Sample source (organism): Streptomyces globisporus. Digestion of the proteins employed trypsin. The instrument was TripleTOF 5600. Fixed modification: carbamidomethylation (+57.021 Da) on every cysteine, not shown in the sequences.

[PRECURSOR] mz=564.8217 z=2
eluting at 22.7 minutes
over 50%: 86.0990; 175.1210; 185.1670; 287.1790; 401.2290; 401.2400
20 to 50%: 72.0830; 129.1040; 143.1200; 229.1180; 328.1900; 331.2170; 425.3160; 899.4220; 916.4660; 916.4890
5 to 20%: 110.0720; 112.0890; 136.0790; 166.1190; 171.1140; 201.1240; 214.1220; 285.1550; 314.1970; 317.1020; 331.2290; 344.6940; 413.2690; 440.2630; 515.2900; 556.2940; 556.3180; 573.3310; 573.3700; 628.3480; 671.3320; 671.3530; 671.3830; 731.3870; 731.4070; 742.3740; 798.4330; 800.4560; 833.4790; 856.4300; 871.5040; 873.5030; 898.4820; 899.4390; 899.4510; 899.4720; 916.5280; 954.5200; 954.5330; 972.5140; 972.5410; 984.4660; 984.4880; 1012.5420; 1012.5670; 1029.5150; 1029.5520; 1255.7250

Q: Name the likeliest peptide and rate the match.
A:
#1 VIDIDLERR: confident, 99%

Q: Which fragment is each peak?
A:
72.0830,immonium V
86.0990,immonium L/I
112.0890,immonium R-NH3
175.1210,y1
185.1670,a2
201.1240,internal ID-CO
229.1180,internal ID
287.1790,y4++
314.1970,y2-NH3
328.1900,b3
331.2170,y2
344.6940,y5++
401.2290,y6++
515.2900,y8++
556.2940,b5
556.3180,precursor-NH3++
671.3530,y5-NH3
798.4330,b7
898.4820,y7-H2O
899.4510,y7-NH3
916.4890,y7
954.5200,b8
1012.5420,y8-NH3
1029.5520,y8

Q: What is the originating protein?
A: Small ribosomal subunit protein bS1 (D3105_08135, A0A2U8NUJ5), residues 351 to 359 (not unique: other genes encoding it, 1).